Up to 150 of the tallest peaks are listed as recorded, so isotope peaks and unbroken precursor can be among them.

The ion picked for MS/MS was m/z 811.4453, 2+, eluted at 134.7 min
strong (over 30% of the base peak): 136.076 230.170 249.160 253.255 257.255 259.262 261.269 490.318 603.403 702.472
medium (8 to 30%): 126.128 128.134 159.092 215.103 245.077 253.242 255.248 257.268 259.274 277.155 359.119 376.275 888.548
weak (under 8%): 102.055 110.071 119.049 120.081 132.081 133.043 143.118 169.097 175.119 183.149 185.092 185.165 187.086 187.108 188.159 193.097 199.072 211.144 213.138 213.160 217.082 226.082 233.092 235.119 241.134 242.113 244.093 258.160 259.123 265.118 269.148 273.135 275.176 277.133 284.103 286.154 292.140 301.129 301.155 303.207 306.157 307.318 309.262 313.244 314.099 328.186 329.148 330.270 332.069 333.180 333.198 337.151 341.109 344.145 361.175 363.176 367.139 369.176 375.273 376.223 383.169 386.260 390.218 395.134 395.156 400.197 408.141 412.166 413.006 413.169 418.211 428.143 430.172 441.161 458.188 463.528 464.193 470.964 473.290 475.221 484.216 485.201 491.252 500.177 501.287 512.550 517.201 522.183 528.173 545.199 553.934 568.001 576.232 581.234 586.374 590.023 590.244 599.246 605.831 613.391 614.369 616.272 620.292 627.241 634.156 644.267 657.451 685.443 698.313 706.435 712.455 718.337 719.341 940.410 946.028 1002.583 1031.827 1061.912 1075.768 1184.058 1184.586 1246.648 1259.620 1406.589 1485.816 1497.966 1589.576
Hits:
1. YIVDENWVINK[+229.1629], probability 0.99
Theoretical neutral mass: 1620.8714 Da; Precursor mass error: +2.8 ppm; Bond coverage: 9 of 10; Protein match: 5'-AMP-activated protein kinase subunit beta-1 (MGAL_10B085667, A0A8B6BQ82); Position in protein: 318-328
What each peak is: y1 376.28 | y2 490.32 | y3 603.40 | y4 702.47 | y5 888.55 | b2 277.16 | b3 376.22 | b4 491.25 | b5 620.29 | y2-NH3 473.29 | y3-NH3 586.37 | y4-NH3 685.44 | a2 249.16 | internal-IV-CO 185.17 | internal-VD-CO 187.11 | internal-IV 213.16 | internal-VD 215.10 | internal-DE-CO 217.08 | internal-EN-H2O 226.08 | internal-EN 244.09 | internal-DE 245.08 | internal-WV-CO 258.16 | internal-NW-CO 273.14 | internal-WV 286.15 | internal-NW 301.13 | internal-IVD 328.19 | internal-DEN-H2O 341.11 | internal-VDE 344.15 | internal-DEN 359.12 | internal-NWV 400.20 | internal-ENW 430.17 | internal-VDEN 458.19 | internal-DENW 545.20 | imm E 102.06 | imm Y 136.08 | imm W 159.09 | whole tag 230.17 | tag reporter 126.13 | tag reporter 128.13

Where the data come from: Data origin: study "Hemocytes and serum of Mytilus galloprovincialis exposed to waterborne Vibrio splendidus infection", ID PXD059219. Source species: Mytilus galloprovincialis. Sample conditions: run type: fraction series; material: hemocytes; tmt mix: 5 control and 5 Vibrio splendidus infected pools; fraction: high pH fraction 4. The digesting enzyme was trypsin. Source instrument: LTQ Orbitrap Elite.